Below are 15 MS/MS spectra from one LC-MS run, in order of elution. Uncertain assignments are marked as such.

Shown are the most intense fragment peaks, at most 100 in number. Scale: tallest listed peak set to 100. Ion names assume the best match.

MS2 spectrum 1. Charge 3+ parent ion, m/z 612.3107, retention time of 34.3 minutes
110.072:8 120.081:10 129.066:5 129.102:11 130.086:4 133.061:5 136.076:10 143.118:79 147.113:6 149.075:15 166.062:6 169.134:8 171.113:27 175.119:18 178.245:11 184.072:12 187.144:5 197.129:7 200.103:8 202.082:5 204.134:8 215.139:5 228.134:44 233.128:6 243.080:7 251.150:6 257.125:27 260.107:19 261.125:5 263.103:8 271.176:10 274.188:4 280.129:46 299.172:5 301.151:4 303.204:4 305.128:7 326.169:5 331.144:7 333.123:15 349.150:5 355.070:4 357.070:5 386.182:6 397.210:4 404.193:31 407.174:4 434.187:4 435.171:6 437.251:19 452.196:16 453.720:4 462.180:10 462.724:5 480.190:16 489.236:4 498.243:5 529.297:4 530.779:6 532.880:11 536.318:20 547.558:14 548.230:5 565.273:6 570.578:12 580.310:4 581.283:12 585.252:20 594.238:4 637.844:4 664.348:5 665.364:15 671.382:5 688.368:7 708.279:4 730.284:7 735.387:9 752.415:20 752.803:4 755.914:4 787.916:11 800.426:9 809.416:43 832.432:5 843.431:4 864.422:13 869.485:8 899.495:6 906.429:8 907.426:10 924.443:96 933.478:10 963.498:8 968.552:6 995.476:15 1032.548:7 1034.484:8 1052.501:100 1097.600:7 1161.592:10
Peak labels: 147.113 [y1 +K], 204.134 [y2 +G], 303.204 [y3 +V], 529.297 [y5 +PE], 832.432 [y7 +M[Oxidation]R], 933.478 [y8 +T], 1032.548 [y9 +V], 1161.592 [y10 +E], 637.844 [y11^2 +L], 688.368 [y12^2 +T], 787.916 [y14^2 +AQ], 260.107 [b2 +MQ], 331.144 [b3 +A], 129.102 [y1-H2O], 130.086 [y1-NH3], 869.485 [y8-CH4SO], 968.552 [y9-CH4SO], 1097.600 [y10-CH4SO], 755.914 [y14-CH4SO^2], 843.431 [y15-NH3^2], 243.080 [b2-NH3]
ID: MQAQTLEVTM[Oxidation]RPEVGK at M+1 (prob. 0.90)

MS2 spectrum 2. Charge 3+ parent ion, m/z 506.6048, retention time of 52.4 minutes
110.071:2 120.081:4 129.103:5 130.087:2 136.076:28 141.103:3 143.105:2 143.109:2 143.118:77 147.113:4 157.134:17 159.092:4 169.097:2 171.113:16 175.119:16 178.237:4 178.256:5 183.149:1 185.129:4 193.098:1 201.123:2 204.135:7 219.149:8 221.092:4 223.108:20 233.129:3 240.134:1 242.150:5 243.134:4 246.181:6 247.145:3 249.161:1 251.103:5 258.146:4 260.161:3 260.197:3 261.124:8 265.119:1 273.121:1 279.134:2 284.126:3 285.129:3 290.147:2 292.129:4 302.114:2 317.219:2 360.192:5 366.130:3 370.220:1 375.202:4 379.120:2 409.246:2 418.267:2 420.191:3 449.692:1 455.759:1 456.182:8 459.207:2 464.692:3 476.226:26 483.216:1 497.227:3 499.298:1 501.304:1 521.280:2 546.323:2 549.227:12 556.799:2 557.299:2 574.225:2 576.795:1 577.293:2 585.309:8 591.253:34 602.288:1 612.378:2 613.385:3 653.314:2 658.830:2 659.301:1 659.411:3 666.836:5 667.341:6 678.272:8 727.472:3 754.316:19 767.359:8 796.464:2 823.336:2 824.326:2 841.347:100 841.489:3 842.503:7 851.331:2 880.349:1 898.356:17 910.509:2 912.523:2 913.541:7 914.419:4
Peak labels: 147.113 [y1 +K], 204.135 [y2 +G], 317.219 [y3 +L], 418.267 [y4 +T], 546.323 [y5 +Q], 659.411 [y6 +L], 796.464 [y7 +H], 910.509 [y8 +N], 455.759 [y8^2], 521.280 [y9^2 +M], 556.799 [y10^2 +A], 585.309 [y11^2 +G], 666.836 [y12^2 +Y], 185.129 [b2 +AL], 129.103 [y1-H2O], 130.087 [y1-NH3], 201.123 [y4-NH3^2], 576.795 [y11-NH3^2], 157.134 [a2], 110.071 [imm H], 136.076 [imm Y], 557.299 [y10^2 iso1], 577.293 [y11-NH3^2 iso1], 667.341 [y12^2 iso1]
ID: ALYGAMNHLQTLGK at M+1 (prob. 0.90)

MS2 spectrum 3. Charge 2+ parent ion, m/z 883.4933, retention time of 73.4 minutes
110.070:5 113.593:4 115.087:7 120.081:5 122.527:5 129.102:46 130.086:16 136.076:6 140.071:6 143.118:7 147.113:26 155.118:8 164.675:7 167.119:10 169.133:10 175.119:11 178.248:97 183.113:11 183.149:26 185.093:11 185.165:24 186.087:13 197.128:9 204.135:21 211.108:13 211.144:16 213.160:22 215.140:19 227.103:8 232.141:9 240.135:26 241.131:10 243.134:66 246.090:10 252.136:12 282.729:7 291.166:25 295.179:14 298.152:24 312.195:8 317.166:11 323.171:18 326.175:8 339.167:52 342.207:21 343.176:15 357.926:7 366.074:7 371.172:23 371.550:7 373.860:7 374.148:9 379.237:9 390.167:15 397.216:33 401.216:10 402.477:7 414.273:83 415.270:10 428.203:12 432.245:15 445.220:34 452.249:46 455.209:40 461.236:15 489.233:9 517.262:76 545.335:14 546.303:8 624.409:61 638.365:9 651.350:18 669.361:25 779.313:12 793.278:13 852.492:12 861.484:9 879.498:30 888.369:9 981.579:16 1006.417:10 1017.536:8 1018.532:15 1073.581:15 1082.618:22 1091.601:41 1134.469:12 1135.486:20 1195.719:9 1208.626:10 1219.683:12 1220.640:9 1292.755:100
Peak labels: 147.113 [y1 +K], 204.135 [y2 +G], 414.273 [y4 +PI], 624.409 [y6 +PL], 981.579 [y10], 1082.618 [y11 +T], 1195.719 [y12 +L], 1292.755 [y13 +P], 186.087 [b3 +GAG], 374.148 [b5 +MG], 129.102 [y1-H2O], 130.086 [y1-NH3], 638.365 [y13-NH3^2], 455.209 [b6-H2O], 246.090 [internal-GMG], 312.195 [internal-PLT]
ID: GAGMGVPLTGTAQPLPIGK at M+1 (prob. 0.99)

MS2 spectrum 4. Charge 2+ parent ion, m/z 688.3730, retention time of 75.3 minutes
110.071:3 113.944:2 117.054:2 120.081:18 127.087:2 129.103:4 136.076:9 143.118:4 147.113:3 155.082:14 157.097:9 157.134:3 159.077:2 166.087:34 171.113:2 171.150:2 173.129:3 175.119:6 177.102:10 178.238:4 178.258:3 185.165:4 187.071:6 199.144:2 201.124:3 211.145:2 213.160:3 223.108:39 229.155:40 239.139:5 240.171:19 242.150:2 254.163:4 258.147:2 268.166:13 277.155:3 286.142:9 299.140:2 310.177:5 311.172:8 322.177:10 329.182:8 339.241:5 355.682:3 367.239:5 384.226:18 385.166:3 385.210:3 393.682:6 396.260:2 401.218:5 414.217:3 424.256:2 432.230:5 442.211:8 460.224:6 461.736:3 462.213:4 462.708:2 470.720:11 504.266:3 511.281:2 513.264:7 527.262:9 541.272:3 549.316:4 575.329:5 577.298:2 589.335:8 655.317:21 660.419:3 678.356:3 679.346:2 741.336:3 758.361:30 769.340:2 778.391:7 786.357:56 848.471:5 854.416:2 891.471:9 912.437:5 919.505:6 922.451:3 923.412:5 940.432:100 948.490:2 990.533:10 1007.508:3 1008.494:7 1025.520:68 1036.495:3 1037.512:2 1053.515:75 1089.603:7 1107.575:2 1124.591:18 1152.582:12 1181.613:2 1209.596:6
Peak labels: 175.119 [y1 +R], 549.316 [y5], 778.391 [y7 +ND], 891.471 [y8 +I], 990.533 [y9 +V], 1089.603 [y10 +V], 187.071 [b2 +GE], 286.142 [b3 +V], 385.210 [b4 +V], 159.077 [a2], 258.147 [a3], 679.346 [prec-NH3^2], 120.081 [imm F]
ID: GEVVVINDAFGVR at M+1 (prob. 0.45); else other (prob. 0.55)

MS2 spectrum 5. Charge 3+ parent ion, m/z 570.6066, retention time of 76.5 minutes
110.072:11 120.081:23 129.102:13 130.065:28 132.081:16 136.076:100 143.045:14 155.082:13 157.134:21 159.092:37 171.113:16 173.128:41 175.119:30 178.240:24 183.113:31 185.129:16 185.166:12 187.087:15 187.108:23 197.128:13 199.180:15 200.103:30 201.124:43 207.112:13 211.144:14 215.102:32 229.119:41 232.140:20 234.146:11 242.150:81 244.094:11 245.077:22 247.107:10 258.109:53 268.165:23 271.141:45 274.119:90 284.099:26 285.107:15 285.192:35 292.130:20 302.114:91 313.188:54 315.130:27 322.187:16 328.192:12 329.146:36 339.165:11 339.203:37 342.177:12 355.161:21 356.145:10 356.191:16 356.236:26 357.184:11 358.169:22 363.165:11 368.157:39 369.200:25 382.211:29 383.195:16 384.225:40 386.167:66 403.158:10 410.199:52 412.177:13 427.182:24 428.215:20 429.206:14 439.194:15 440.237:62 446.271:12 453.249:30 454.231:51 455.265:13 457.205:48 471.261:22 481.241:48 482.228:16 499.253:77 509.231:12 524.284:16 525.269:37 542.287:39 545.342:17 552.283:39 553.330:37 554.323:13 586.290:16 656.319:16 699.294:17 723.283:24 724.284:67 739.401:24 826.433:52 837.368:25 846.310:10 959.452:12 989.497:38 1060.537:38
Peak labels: 175.119 [y1 +R], 232.140 [y2 +G], 369.200 [y3 +H], 440.237 [y4 +A], 739.401 [y6 +WI], 826.433 [y7 +S], 989.497 [y8 +Y], 1060.537 [y9 +A], 229.119 [b2 +LD], 586.290 [y10-NH3^2], 201.124 [a2], 322.187 [internal-IAH], 363.165 [internal-YQA], 110.072 [imm H], 136.076 [imm Y], 159.092 [imm W]
ID: LDEYQAYSWIAHGR at M+1 (prob. 0.95)

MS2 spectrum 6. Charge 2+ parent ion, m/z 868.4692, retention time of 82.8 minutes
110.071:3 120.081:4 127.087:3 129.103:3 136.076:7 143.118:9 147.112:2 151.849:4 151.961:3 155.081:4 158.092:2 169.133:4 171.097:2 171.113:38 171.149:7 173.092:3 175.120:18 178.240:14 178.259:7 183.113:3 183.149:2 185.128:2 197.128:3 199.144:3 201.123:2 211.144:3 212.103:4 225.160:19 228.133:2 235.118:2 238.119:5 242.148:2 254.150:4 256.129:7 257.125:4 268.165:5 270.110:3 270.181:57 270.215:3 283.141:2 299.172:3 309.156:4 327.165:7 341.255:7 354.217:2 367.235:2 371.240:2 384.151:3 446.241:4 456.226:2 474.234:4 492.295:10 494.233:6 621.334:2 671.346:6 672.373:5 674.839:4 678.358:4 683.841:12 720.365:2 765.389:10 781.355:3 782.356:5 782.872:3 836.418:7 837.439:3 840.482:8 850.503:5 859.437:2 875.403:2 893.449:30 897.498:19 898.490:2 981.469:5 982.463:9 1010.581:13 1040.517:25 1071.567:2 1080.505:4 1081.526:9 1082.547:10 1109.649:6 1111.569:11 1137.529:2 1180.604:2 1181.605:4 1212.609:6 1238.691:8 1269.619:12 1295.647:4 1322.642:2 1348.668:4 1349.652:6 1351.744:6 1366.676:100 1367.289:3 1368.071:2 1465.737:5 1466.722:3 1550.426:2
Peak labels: 175.120 [y1 +R], 492.295 [y4 +GFI], 621.334 [y5 +E], 678.358 [y6 +G], 765.389 [y7 +S], 836.418 [y8 +A], 893.449 [y9 +G], 1040.517 [y10 +F], 1111.569 [y11 +A], 1212.609 [y12 +T], 1269.619 [y13 +G], 1366.676 [y14 +P], 683.841 [y14^2], 1465.737 [y15 +V], 171.113 [b2 +VA], 270.181 [b3 +V], 158.092 [y1-NH3], 1348.668 [y14-H2O], 1349.652 [y14-NH3], 674.839 [y14-H2O^2], 143.118 [a2], 127.087 [internal-PG-CO], 155.081 [internal-PG], 169.133 [internal-VP-CO], 171.149 [internal-VV-CO], 173.092 [internal-TA], 197.128 [internal-VP], 199.144 [internal-VV], 238.119 [internal-PGT-H2O], 254.150 [internal-VPG], 256.129 [internal-PGT], 327.165 [internal-PGTA], 367.235 [internal-AVVP], 474.234 [internal-PGTAF], 120.081 [imm F]
ID: VAVVPGTAFGASGEGFIR at M+1 (prob. 0.99)

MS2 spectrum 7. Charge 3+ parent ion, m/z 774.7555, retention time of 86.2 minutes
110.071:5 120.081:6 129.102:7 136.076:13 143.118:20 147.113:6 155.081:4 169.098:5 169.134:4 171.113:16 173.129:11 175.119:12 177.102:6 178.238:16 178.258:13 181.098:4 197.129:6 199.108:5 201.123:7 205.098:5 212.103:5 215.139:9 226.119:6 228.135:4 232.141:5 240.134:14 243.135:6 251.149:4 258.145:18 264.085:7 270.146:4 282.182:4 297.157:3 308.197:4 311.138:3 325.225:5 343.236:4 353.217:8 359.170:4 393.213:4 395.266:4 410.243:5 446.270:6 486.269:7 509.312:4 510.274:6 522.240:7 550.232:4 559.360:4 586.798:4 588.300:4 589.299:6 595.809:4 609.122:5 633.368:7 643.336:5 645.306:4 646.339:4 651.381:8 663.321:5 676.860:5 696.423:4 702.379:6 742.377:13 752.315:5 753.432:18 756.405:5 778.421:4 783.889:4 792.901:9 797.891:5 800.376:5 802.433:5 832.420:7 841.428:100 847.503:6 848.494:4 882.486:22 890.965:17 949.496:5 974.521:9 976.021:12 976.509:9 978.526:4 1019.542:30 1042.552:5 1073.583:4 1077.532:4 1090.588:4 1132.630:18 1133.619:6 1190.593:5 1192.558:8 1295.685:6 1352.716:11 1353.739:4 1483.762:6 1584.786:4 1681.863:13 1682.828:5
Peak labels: 175.119 [y1 +R], 446.270 [y4 +SLA], 559.360 [y5 +L], 696.423 [y6 +H], 753.432 [y7 +G], 882.486 [y8 +E], 1019.542 [y9 +H], 510.274 [y9^2], 1132.630 [y10 +L], 1295.685 [y11 +Y], 1352.716 [y12 +G], 676.860 [y12^2], 1483.762 [y13 +M], 742.377 [y13^2], 1584.786 [y14 +T], 792.901 [y14^2], 1681.863 [y15 +P], 841.428 [y15^2], 890.965 [y16^2 +V], 976.021 [y18^2 +GL], 171.113 [b2 +GL], 258.145 [b3 +S], 783.889 [y14-H2O^2], 832.420 [y15-H2O^2], 240.134 [b3-H2O], 353.217 [b4-H2O], 410.243 [b5-H2O], 143.118 [a2], 169.134 [internal-VP-CO], 173.129 [internal-LS-CO], 181.098 [internal-PT-H2O], 197.129 [internal-VP], 199.108 [internal-PT], 201.123 [internal-LS], 251.149 [internal-LH], 550.232 [internal-PTMGY], 663.321 [internal-PTMGYL], 110.071 [imm H], 136.076 [imm Y]
ID: GLSIGLVPTMGYLHEGHLSLAR at M+1 (prob. 0.99)

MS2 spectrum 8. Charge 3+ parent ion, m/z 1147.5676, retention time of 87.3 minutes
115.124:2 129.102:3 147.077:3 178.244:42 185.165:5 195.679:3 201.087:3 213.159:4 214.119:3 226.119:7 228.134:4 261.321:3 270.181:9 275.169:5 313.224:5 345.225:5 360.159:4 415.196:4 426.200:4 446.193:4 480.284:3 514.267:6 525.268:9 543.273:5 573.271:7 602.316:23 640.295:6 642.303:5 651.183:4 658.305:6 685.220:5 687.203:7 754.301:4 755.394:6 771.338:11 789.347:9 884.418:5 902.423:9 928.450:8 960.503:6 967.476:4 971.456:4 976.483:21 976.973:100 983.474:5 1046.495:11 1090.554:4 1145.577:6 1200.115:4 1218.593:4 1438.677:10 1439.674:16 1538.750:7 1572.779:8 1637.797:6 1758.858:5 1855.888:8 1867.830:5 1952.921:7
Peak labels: 275.169 [y3 +AGK], 602.316 [y6 +PET], 1046.495 [y10], 1145.577 [y11 +V], 1572.779 [y15], 201.087 [b2 +EA], 658.305 [b7], 1637.797 [b16], 129.102 [y1-H2O], 640.295 [b7-H2O]
ID: EALEASGVTITHAEVEMVPQTTVTIDDPETAGK at M+1 (prob. 0.90)

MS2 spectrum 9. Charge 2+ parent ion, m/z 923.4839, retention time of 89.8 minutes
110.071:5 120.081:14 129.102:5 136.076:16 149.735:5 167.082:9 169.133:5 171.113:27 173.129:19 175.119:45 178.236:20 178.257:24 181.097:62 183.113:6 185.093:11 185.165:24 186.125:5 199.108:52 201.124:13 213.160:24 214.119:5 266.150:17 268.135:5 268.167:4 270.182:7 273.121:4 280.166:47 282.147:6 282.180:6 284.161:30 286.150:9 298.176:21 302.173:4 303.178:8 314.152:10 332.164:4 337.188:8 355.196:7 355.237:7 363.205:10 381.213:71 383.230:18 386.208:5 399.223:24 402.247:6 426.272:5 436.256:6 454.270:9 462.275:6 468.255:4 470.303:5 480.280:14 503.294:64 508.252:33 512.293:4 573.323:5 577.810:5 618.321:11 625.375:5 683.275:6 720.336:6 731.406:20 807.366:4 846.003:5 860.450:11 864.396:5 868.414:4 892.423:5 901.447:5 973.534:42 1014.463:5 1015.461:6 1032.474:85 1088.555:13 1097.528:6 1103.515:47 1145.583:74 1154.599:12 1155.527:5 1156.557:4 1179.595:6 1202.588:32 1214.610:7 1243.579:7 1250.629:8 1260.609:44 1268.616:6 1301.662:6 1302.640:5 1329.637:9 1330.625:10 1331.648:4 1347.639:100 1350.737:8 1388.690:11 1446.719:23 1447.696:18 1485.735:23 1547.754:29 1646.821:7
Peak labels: 175.119 [y1 +R], 508.252 [y4 +AFD], 720.336 [y6 +PD], 807.366 [y7 +S], 864.396 [y8 +G], 1032.474 [y10 +PA], 1103.515 [y11 +A], 1202.588 [y12 +V], 1301.662 [y13 +V], 1388.690 [y14 +S], 1485.735 [y15 +P], 213.160 [b2 +VI], 273.121 [y2-NH3], 1014.463 [y10-H2O], 1015.461 [y10-NH3], 625.375 [b6-H2O], 185.165 [a2], 266.150 [internal-PSV-H2O], 268.167 [internal-VAP], 270.182 [internal-VVA], 284.161 [internal-PSV], 314.152 [internal-FPS-H2O], 332.164 [internal-FPS], 383.230 [internal-PSVV], 454.270 [internal-PSVVA], 120.081 [imm F]
ID: VIFPSVVAPAGSPDAFDR at M+1 (prob. 0.99)

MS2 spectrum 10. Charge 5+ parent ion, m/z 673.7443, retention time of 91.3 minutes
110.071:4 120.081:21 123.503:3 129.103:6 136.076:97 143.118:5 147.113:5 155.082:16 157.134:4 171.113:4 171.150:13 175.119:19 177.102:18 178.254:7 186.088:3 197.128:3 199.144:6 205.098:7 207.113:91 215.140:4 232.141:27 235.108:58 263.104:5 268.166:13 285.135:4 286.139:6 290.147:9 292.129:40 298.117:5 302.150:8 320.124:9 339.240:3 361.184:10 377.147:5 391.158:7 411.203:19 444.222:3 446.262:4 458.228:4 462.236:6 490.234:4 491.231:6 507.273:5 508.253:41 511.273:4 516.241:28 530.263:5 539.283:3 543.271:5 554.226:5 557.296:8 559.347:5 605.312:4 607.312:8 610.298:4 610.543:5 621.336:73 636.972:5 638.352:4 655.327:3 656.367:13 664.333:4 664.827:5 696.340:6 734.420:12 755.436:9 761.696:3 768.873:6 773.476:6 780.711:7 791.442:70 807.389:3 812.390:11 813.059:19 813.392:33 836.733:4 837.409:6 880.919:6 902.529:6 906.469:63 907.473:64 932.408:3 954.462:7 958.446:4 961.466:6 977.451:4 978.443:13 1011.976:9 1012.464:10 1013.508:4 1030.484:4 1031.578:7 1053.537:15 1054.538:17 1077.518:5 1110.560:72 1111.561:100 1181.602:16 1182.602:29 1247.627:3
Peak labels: 175.119 [y1 +R], 290.147 [y2 +D], 516.241 [y4 +PE], 507.273 [y8^2], 607.312 [y10^2 +AE], 664.827 [y11^2 +D], 768.873 [y13^2 +HA], 812.390 [y14^2 +S], 880.919 [y15^2 +H], 954.462 [y16^2 +F], 1011.976 [y17^2 +D], 761.696 [y19^3 +FI], 780.711 [y20^3 +G], 813.059 [y21^3 +P], 836.733 [y22^3 +A], 199.144 [b2 +VV], 656.367 [b7], 755.436 [b8 +V], 1110.560 [b22^2], 638.352 [b7-H2O], 171.150 [a2], 110.071 [imm H], 120.081 [imm F], 813.392 [y21^3 iso1]
ID: VVDATGLVVAPGFIDFHSHADAELLRDPEDR at M+3 (prob. 0.99)

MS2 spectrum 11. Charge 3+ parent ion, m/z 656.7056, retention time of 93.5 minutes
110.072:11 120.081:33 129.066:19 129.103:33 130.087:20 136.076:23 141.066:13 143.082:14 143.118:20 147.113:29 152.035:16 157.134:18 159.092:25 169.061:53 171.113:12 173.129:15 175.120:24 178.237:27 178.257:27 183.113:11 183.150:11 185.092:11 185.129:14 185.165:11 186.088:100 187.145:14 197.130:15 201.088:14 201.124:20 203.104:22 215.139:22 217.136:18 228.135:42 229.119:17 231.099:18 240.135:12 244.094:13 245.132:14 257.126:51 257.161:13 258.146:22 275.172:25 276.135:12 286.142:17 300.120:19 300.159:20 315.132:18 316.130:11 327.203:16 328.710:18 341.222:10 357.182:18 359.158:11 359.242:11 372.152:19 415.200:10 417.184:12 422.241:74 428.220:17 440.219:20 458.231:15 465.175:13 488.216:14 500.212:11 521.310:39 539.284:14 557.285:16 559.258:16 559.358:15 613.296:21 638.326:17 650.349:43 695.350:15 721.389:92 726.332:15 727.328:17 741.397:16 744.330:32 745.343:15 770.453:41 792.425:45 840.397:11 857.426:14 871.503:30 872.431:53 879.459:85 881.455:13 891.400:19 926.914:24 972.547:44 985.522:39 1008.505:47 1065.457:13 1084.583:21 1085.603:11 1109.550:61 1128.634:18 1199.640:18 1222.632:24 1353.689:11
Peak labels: 175.120 [y1 +R], 359.242 [y3 +IA], 559.358 [y5 +SL], 328.710 [y6^2 +P], 770.453 [y7 +N], 871.503 [y8 +T], 972.547 [y9 +T], 1128.634 [y11 +GV], 143.082 [b2 +AA], 257.126 [b3 +N], 372.152 [b4 +D], 879.459 [b10-NH3]
ID: AANDLGIIAGVTTNPSLIAR at M+1 (prob. 0.99)

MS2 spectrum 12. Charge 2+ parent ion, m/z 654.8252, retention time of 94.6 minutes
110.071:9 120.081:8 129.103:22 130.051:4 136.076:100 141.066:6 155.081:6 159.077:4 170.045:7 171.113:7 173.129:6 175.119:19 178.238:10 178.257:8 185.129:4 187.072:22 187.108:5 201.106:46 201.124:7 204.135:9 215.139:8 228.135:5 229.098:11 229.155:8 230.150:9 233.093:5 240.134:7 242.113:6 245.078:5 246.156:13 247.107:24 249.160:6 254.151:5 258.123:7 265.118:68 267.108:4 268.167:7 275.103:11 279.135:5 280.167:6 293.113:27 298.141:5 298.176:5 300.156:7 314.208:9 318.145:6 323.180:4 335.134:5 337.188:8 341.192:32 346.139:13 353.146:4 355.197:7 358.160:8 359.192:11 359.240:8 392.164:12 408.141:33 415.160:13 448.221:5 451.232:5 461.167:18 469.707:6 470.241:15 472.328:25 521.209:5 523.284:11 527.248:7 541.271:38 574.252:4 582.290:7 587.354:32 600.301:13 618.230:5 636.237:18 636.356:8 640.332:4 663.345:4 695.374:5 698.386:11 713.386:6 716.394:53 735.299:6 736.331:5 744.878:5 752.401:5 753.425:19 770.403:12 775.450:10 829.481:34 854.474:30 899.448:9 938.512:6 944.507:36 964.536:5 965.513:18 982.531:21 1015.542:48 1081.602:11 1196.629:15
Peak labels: 175.119 [y1 +R], 246.156 [y2 +A], 359.240 [y3 +L], 472.328 [y4 +L], 587.354 [y5 +D], 716.394 [y6 +E], 829.481 [y7 +L], 944.507 [y8 +D], 1015.542 [y9 +A], 293.113 [b2 +EY], 698.386 [y6-H2O], 275.103 [b2-H2O], 346.139 [b3-H2O], 461.167 [b4-H2O], 574.252 [b5-H2O], 265.118 [a2], 300.156 [internal-ADL], 358.160 [internal-DLE], 136.076 [imm Y]
ID: EYADLEDLLAR at M+1 (prob. 0.90)

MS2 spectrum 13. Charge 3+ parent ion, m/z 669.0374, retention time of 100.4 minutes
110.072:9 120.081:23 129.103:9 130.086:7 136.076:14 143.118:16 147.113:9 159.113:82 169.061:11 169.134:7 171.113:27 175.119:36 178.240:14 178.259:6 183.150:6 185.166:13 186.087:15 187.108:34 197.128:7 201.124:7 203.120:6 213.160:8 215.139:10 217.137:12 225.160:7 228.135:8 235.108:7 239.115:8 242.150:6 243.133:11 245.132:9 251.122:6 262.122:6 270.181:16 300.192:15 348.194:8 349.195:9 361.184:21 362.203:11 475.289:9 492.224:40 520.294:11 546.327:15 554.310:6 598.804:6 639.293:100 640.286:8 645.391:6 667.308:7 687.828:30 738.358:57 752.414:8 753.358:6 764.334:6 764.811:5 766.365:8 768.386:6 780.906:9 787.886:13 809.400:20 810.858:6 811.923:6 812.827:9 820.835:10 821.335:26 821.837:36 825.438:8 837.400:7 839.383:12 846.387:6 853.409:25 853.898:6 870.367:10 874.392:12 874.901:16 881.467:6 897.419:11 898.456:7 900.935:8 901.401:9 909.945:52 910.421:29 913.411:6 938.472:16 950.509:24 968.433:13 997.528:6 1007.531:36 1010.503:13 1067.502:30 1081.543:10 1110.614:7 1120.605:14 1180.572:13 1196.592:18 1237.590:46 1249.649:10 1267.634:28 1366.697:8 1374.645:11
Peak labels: 175.119 [y1 +R], 554.310 [y4 +ELH], 950.509 [y8], 1007.531 [y9 +G], 1120.605 [y10 +L], 1249.649 [y11 +E], 171.113 [b2 +VA], 270.181 [b3 +V], 143.118 [a2], 110.072 [imm H]
ID: VAVLGAMLELGPAEVELHR at M+1 (prob. 0.90)

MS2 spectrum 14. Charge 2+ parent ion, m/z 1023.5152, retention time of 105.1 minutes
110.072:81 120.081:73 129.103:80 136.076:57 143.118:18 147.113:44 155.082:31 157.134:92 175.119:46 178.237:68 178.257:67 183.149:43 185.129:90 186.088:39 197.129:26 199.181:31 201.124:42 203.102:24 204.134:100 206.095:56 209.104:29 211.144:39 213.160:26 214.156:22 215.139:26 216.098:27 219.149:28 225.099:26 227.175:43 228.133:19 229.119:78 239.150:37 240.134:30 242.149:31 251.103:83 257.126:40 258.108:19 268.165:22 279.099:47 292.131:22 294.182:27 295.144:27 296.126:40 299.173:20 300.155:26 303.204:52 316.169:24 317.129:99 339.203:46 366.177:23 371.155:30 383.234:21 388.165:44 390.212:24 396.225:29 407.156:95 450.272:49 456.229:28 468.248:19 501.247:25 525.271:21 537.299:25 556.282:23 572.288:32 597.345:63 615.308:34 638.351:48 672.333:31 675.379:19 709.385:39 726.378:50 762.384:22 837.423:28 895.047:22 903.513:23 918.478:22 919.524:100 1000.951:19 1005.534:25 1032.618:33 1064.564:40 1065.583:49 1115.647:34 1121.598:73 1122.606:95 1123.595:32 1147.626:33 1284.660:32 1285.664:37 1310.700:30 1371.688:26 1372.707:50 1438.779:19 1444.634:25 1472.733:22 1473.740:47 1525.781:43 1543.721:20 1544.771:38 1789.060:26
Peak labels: 147.113 [y1 +K], 204.134 [y2 +G], 303.204 [y3 +V], 450.272 [y4 +F], 597.345 [y5 +F], 726.378 [y6 +E], 1064.564 [y9 +PLQ], 1121.598 [y10 +G], 1284.660 [y11 +Y], 1371.688 [y12 +S], 1472.733 [y13 +T], 185.129 [b2 +AI], 316.169 [b3 +M], 501.247 [b5 +GQ], 572.288 [b6 +A], 129.103 [y1-H2O], 837.423 [y7-NH3], 1525.781 [y14-H2O], 157.134 [a2], 257.126 [internal-GQA], 268.165 [internal-GPL], 317.129 [internal-MGQ], 339.203 [internal-PLQ], 388.165 [internal-MGQA], 396.225 [internal-GPLQ], 468.248 [internal-PLQE], 762.384 [internal-PLQEFF], 120.081 [imm F], 136.076 [imm Y], 1122.606 [y10 iso1], 1285.664 [y11 iso1], 1473.740 [y13 iso1]
ID: AIMGQATSYGPLQEFFVGK at M+2 (prob. 0.99)

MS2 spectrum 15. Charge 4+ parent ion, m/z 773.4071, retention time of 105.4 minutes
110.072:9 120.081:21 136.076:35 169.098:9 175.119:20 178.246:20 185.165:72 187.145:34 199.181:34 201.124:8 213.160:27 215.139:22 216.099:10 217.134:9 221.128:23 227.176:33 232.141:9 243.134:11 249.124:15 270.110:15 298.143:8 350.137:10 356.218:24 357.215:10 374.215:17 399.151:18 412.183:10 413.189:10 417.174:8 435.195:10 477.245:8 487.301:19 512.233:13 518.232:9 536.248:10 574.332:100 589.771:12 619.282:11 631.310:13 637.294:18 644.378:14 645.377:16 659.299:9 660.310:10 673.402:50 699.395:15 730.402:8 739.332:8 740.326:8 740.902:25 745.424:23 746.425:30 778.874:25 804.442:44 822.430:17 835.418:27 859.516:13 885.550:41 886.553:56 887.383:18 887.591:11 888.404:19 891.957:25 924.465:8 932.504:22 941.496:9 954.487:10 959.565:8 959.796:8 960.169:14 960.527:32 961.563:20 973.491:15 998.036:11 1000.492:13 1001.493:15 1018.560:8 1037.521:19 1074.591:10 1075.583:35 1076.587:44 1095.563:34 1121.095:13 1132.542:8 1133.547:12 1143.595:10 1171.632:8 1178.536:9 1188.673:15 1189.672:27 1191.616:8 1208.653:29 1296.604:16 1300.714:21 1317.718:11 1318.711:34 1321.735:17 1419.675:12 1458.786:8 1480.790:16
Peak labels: 175.119 [y1 +R], 374.215 [y3 +QA], 487.301 [y4 +L], 574.332 [y5 +S], 673.402 [y6 +V], 804.442 [y7 +M], 932.504 [y8 +Q], 1095.563 [y9 +Y], 1208.653 [y10 +L], 1321.735 [y11 +L], 1458.786 [y12 +H], 1121.095 [y19^2], 213.160 [b2 +VL], 941.496 [b17^2], 998.036 [b18^2 +L], 1143.595 [b20^2 +YQ], 1191.616 [y10-NH3], 185.165 [a2], 298.143 [internal-PAE], 536.248 [internal-PAEHT], 637.294 [internal-PAEHTT], 110.072 [imm H], 136.076 [imm Y]
ID: VLPAEHTTPESLDLQHLLYQMVSLQAR at M+1 (prob. 0.99)

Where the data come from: The specimen is from Moorella thermoacetica ATCC 39073. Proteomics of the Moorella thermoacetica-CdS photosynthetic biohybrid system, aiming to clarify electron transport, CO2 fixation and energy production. Experimental condition: strain: ATCC 39073. Proteins were cut into peptides with trypsin. Measured on Orbitrap Fusion Lumos (HCD).